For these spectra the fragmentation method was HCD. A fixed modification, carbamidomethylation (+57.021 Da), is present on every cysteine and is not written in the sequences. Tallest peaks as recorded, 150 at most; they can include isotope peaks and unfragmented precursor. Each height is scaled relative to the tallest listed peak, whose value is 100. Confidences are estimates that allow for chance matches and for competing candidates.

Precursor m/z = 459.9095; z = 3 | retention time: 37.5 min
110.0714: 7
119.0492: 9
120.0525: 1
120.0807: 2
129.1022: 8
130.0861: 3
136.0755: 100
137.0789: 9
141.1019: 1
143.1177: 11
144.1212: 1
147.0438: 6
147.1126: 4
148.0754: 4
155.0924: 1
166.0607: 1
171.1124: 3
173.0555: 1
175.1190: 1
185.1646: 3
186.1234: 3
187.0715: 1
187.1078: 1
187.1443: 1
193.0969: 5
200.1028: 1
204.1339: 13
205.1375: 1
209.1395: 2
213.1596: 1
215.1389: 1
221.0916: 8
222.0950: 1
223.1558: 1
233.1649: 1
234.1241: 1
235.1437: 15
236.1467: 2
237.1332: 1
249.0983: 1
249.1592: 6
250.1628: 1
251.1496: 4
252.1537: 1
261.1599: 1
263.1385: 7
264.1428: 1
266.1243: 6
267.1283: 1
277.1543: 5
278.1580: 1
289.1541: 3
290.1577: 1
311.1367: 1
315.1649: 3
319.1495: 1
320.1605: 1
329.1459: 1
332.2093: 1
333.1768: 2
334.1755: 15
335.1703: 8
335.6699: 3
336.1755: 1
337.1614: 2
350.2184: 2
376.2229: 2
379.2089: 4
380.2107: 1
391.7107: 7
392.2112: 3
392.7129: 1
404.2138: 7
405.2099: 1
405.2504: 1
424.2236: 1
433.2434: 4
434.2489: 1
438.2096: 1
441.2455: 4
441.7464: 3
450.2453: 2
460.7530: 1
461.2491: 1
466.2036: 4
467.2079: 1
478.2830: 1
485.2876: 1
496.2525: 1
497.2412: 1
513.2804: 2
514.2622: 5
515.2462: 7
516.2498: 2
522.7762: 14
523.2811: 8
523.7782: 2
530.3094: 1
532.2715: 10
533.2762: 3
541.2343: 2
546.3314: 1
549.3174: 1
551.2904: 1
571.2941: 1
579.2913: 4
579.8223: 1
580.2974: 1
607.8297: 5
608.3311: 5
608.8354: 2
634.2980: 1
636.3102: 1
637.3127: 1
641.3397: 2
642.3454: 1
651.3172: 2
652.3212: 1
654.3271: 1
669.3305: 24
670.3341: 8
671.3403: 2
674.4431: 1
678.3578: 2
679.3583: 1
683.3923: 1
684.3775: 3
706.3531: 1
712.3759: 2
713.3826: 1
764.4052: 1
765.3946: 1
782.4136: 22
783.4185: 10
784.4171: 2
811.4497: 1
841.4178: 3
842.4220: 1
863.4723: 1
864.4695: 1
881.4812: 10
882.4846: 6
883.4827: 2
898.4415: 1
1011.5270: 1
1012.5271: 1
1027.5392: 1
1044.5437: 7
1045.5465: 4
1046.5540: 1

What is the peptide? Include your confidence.
* YGIYVIHQAEGK	firm, 99%

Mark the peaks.
110.0714 H immonium, 129.1022 y1-H2O, 130.0861 y1-NH3, 136.0755 Y immonium, 137.0789 Y immonium iso1, 143.1177 internal GI-CO, 144.1212 internal GI-CO iso1, 147.1126 y1, 171.1124 internal GI, 185.1646 internal VI-CO, 186.1234 y2-H2O, 187.0715 internal EG, 187.1078 y2-NH3, 193.0969 a2, 200.1028 internal QA, 204.1339 y2, 205.1375 y2 iso1, 213.1596 internal VI, 221.0916 b2, 222.0950 b2 iso1, 223.1558 internal IH-CO, 235.1437 internal YV-CO, 236.1467 internal YV-CO iso1, 249.1592 internal IY-CO, 250.1628 internal IY-CO iso1, 251.1496 internal IH, 252.1537 internal IH iso1, 263.1385 internal YV, 264.1428 internal YV iso1, 266.1243 internal HQ, 267.1283 internal HQ iso1, 277.1543 internal IY, 278.1580 internal IY iso1, 311.1367 internal QAE-H2O, 315.1649 y3-H2O, 329.1459 internal QAE, 333.1768 y3, 334.1755 b3, 335.1703 y6++, 335.6699 y6++ iso1, 337.1614 internal HQA, 350.2184 internal VIH, 376.2229 internal IYV, 379.2089 internal IHQ, 380.2107 internal IHQ iso1, 391.7107 y7++, 392.2112 y7++ iso1, 392.7129 y7++ iso2, 404.2138 y4, 433.2434 internal GIYV, 434.2489 internal GIYV iso1, 441.2455 y8++, 441.7464 y8++ iso1, 450.2453 internal IHQA, 466.2036 internal HQAE, 467.2079 internal HQAE iso1, 497.2412 b4, 513.2804 internal YVIH, 514.2622 y5-H2O, 515.2462 y5-NH3, 516.2498 y5-NH3 iso1, 522.7762 y9++, 523.2811 y9++ iso1, 523.7782 y9++ iso2, 532.2715 y5, 533.2762 y5 iso1, 607.8297 y11++, 608.3311 y11++ iso1, 608.8354 y11++ iso2, 651.3172 y6-H2O, 652.3212 y6-H2O iso1, 669.3305 y6, 670.3341 y6 iso1, 671.3403 y6 iso2, 764.4052 y7-H2O, 765.3946 y7-NH3, 782.4136 y7, 783.4185 y7 iso1, 784.4171 y7 iso2, 863.4723 y8-H2O, 881.4812 y8, 882.4846 y8 iso1, 883.4827 y8 iso2, 1027.5392 b9-H2O, 1044.5437 y9, 1045.5465 y9 iso1, 1046.5540 y9 iso2

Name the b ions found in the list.
b2, b3 and b4.

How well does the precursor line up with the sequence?
Theory gives m/z 459.9102; the error is then -1.6 ppm.

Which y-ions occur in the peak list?
y1, y2, y3, y4, y5, y6, y7, y8, y9 and y11.